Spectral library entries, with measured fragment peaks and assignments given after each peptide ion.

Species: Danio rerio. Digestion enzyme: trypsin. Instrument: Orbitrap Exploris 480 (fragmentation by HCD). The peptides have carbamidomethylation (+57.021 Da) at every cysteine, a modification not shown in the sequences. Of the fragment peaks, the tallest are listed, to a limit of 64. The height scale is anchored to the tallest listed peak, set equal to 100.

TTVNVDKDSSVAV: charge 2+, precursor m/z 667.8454
mz:110.071 int:9
mz:118.087 int:23 y1
mz:120.081 int:7
mz:129.102 int:23
mz:130.087 int:9
mz:132.102 int:6
mz:136.076 int:11
mz:143.118 int:11
mz:149.045 int:20
mz:167.056 int:16
mz:171.114 int:9 y2-H2O
mz:173.129 int:8
mz:175.108 int:11 a2
mz:179.048 int:18
mz:182.083 int:7
mz:185.092 int:18 b2-H2O
mz:189.123 int:42 y2
mz:197.129 int:8
mz:201.124 int:8
mz:203.103 int:27 b2
mz:214.120 int:11
mz:215.140 int:11
mz:216.098 int:7
mz:221.085 int:19
mz:225.043 int:19
mz:239.096 int:13
mz:243.135 int:8
mz:244.094 int:9
mz:245.078 int:7
mz:247.108 int:8
mz:265.119 int:12
mz:275.104 int:8
mz:278.117 int:7
mz:284.161 int:14 b3-H2O
mz:285.010 int:18
mz:292.130 int:8
mz:299.063 int:12
mz:341.019 int:36
mz:342.018 int:24
mz:355.070 int:29
mz:359.029 int:100
mz:359.084 int:7
mz:403.162 int:11
mz:407.229 int:13
mz:416.215 int:11 b4
mz:429.086 int:17
mz:430.089 int:20
mz:515.289 int:7 b5
mz:553.298 int:14
mz:632.292 int:13
mz:639.322 int:15
mz:650.310 int:6
mz:703.326 int:7
mz:746.337 int:7
mz:802.404 int:6
mz:820.397 int:9
mz:827.387 int:6
mz:845.406 int:9
mz:944.479 int:7
mz:1011.488 int:6
mz:1029.485 int:21 b10-H2O
mz:1033.518 int:13 y10
mz:1047.506 int:20 b10
mz:1048.493 int:7
Match probability: 99%

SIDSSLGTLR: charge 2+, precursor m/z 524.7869
mz:110.072 int:10
mz:120.081 int:43
mz:127.051 int:7
mz:129.103 int:16
mz:130.050 int:4
mz:130.087 int:4
mz:132.102 int:5
mz:136.076 int:13
mz:147.077 int:4
mz:147.114 int:8
mz:156.078 int:9
mz:157.134 int:4
mz:166.054 int:23
mz:166.086 int:11
mz:169.134 int:14
mz:173.129 int:100 a2
mz:175.120 int:10 y1
mz:182.082 int:5
mz:183.113 int:5 b2-H2O
mz:183.149 int:4
mz:197.129 int:8
mz:199.183 int:4
mz:201.123 int:27 b2
mz:215.139 int:12
mz:216.099 int:5
mz:217.137 int:5
mz:219.152 int:14
mz:227.104 int:6
mz:229.118 int:5
mz:232.116 int:4
mz:232.142 int:6
mz:240.135 int:8
mz:243.135 int:7
mz:244.136 int:7
mz:247.146 int:26
mz:251.104 int:4
mz:255.103 int:9
mz:261.093 int:6
mz:264.111 int:4
mz:277.118 int:6
mz:278.120 int:10
mz:279.139 int:36
mz:280.115 int:5
mz:284.163 int:4
mz:286.152 int:4
mz:316.151 int:6 b3
mz:345.223 int:6
mz:426.210 int:7
mz:446.275 int:14 y4
mz:458.307 int:14
mz:495.254 int:4
mz:559.357 int:11 y5
mz:571.394 int:9
mz:646.387 int:12 y6
mz:686.424 int:7
mz:687.417 int:5
mz:733.424 int:30 y7
mz:769.349 int:15
mz:777.389 int:9
mz:830.443 int:8 y8-H2O
mz:844.367 int:5
mz:846.364 int:6
mz:848.447 int:87 y8
mz:1085.490 int:4
Match probability: 99%